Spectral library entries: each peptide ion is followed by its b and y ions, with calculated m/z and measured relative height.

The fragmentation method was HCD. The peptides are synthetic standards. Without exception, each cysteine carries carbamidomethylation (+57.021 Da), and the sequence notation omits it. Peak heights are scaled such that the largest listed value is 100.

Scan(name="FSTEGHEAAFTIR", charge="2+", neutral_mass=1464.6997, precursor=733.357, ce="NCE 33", masses=[175.12, 235.11, 288.20, 330.14, 336.16, 389.25, 465.20, 472.75, 501.26, 536.32, 565.78, 607.36, 616.31, 659.28, 659.82, 678.39, 788.32, 807.44, 859.36, 930.40, 944.49, 1001.52, 1077.46, 1130.56, 1178.51, 1231.61, 1291.60, 1318.64], heights=[37.4, 12.8, 6.3, 1.8, 3.2, 16.2, 2.5, 52.5, 35.8, 20.0, 22.4, 27.8, 54.2, 18.0, 51.2, 85.7, 16.4, 100.0, 7.0, 9.1, 43.8, 76.0, 4.6, 22.9, 2.4, 18.1, 2.4, 6.4], ann=["y1", "b2", "y2", "b6++", "b3", "y3", "b4", "y8++", "y9++", "y4", "y10++", "y5", "y11++", "b6", "y12++", "y6", "b7", "y7", "b8", "b9", "y8", "y9", "b10", "y10", "b11", "y11", "b12", "y12"])

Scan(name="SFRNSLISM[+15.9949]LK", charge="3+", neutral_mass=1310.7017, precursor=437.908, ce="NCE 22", masses=[147.11, 235.11, 247.64, 253.13, 260.20, 296.65, 304.18, 353.19, 360.72, 391.21, 404.24, 407.23, 409.73, 453.25, 494.26, 505.25, 539.31, 592.28, 607.35, 612.84, 705.37, 720.43, 818.45], heights=[1.3, 1.4, 1.1, 0.5, 3.2, 9.9, 14.1, 12.0, 1.1, 0.8, 0.4, 2.9, 1.7, 0.6, 69.7, 4.7, 8.9, 29.1, 100.0, 3.1, 43.0, 2.9, 1.1], ann=["y1", "b2", "y4++", "b4++", "y2", "b5++", "y5++", "b6++", "y6++", "b3", "y7++", "y3", "b7++", "b8++", "y4", "b4", "y9++", "b5", "y5", "y10++", "b6", "y6", "b7"])

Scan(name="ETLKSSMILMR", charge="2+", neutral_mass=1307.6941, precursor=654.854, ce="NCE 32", masses=[175.12, 231.10, 306.16, 344.18, 419.24, 472.28, 483.27, 532.33, 539.81, 559.31, 590.33, 646.34, 663.37, 750.40, 777.38, 837.43, 965.53, 1003.55, 1078.61], heights=[15.1, 11.7, 4.4, 1.2, 5.8, 1.3, 20.7, 5.9, 8.7, 3.3, 9.6, 32.8, 8.1, 26.3, 1.1, 100.0, 29.9, 0.9, 8.9], ann=["y1", "b2", "y2", "b3", "y3", "b4", "y8++", "y4", "y9++", "b5", "y10++", "b6", "y5", "y6", "b7", "y7", "y8", "b9", "y9"])

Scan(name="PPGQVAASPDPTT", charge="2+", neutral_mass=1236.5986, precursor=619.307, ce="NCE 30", masses=[120.07, 195.11, 221.11, 252.13, 318.17, 380.19, 433.19, 479.26, 530.25, 550.30, 617.28, 621.34, 708.37, 805.42, 920.45, 1017.50, 1118.55], heights=[3.1, 0.5, 5.8, 0.7, 38.1, 5.1, 1.9, 8.1, 5.5, 7.4, 3.8, 13.6, 24.8, 1.1, 100.0, 0.6, 1.0], ann=["y1", "b2", "y2", "b3", "y3", "b4", "y4", "b5", "y5", "b6", "y6", "b7", "b8", "b9", "b10", "b11", "b12"])

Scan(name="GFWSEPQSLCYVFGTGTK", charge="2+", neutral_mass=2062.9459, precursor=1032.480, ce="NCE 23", masses=[147.11, 205.10, 248.16, 305.18, 391.18, 406.23, 463.25, 478.21, 607.25, 610.32, 704.30, 709.39, 729.36, 793.88, 832.36, 837.40, 872.45, 919.39, 930.44, 1003.97, 1032.48, 1032.48, 1145.57, 1192.51, 1232.60, 1355.57, 1360.66, 1454.64, 1457.71, 1586.75, 1601.71, 1673.78, 1759.78], heights=[0.6, 0.7, 0.2, 3.2, 8.1, 0.9, 5.2, 4.3, 11.8, 8.2, 0.7, 2.6, 20.9, 2.4, 2.3, 3.1, 2.4, 1.7, 9.7, 0.9, 100.0, 100.0, 2.5, 1.1, 4.2, 0.7, 1.1, 2.2, 39.2, 1.9, 0.9, 1.9, 0.4], ann=["y1", "b2", "y2", "y3", "b3", "y4", "y5", "b4", "b5", "y6", "b6", "y7", "y13++", "y14++", "b7", "y15++", "y8", "b8", "y16++", "y17++", "b9", "y9", "y10", "b10", "y11", "b11", "y12", "b12", "y13", "y14", "b13", "y15", "b15"])

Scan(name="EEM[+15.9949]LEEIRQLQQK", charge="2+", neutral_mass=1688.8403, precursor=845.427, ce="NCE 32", masses=[147.11, 259.09, 275.17, 403.23, 406.13, 648.25, 708.35, 716.38, 800.47, 913.56, 1042.60, 1171.64, 1284.73, 1287.62, 1415.68], heights=[24.1, 24.8, 69.1, 20.6, 59.6, 13.9, 13.3, 62.8, 79.8, 76.0, 80.4, 100.0, 47.6, 16.5, 49.1], ann=["y1", "b2", "y2", "y3", "b3", "b5", "b11++", "y11++", "y6", "y7", "y8", "y9", "y10", "b10", "b11"])

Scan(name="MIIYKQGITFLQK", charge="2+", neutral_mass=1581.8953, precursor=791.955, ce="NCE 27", masses=[147.11, 245.13, 275.17, 358.22, 531.82, 613.35, 636.37, 669.89, 806.48, 934.54, 1062.63, 1225.69], heights=[40.6, 99.4, 19.2, 59.4, 21.4, 42.9, 18.3, 100.0, 60.1, 66.1, 81.9, 82.5], ann=["y1", "b2", "y2", "b3", "y9++", "y10++", "y5", "y11++", "y7", "y8", "y9", "y10"])

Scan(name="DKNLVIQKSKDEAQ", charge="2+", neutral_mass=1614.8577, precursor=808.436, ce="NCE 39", masses=[147.08, 218.11, 244.13, 358.17, 471.26, 570.32, 590.28, 677.31, 683.41, 805.41, 933.46, 1046.55, 1145.62], heights=[74.5, 27.0, 100.0, 81.0, 52.9, 21.5, 39.5, 39.2, 7.4, 38.3, 8.2, 30.8, 19.3], ann=["y1", "y2", "b2", "b3", "b4", "b5", "y5", "y6", "b6", "y7", "y8", "y9", "y10"])

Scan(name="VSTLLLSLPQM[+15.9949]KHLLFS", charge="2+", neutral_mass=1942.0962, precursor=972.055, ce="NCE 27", masses=[253.12, 288.16, 401.24, 514.32, 558.80, 616.35, 627.41, 714.44, 715.40, 732.92, 771.94, 789.46, 827.52, 846.00, 879.01, 919.53, 922.52, 1019.53, 1116.59, 1229.67, 1316.70, 1429.79], heights=[2.7, 2.6, 15.0, 24.1, 2.2, 7.3, 13.0, 10.3, 10.0, 22.8, 4.1, 55.9, 8.4, 77.0, 3.1, 48.6, 2.6, 4.3, 100.0, 17.8, 42.9, 21.3], ann=["y2", "b3", "b4", "b5", "y9++", "y5", "b6", "b7", "y12++", "b13++", "y13++", "b14++", "b8", "b15++", "y15++", "b16++", "y16++", "y8", "y9", "y10", "y11", "y12"])

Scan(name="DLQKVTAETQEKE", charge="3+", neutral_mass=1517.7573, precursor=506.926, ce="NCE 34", masses=[148.06, 203.10, 229.12, 243.14, 267.13, 276.16, 292.67, 317.66, 343.20, 357.18, 378.72, 405.20, 443.24, 485.27, 493.76, 533.26, 581.80, 584.34, 622.31, 634.30, 645.83, 685.39, 756.43, 763.35, 834.38, 885.47, 935.43, 986.52, 1034.50], heights=[74.3, 2.2, 84.9, 1.3, 6.2, 100.0, 0.9, 23.7, 13.8, 34.6, 3.5, 55.0, 2.0, 15.0, 2.4, 26.4, 13.5, 33.5, 4.5, 69.2, 5.4, 19.7, 13.7, 25.9, 21.3, 5.8, 23.1, 1.0, 14.3], ann=["y1", "y3++", "b2", "b4++", "y4++", "y2", "b5++", "y5++", "b6++", "b3", "b7++", "y3", "b8++", "b4", "b9++", "y4", "y10++", "b5", "b11++", "y5", "y11++", "b6", "b7", "y6", "y7", "b8", "y8", "b9", "y9"])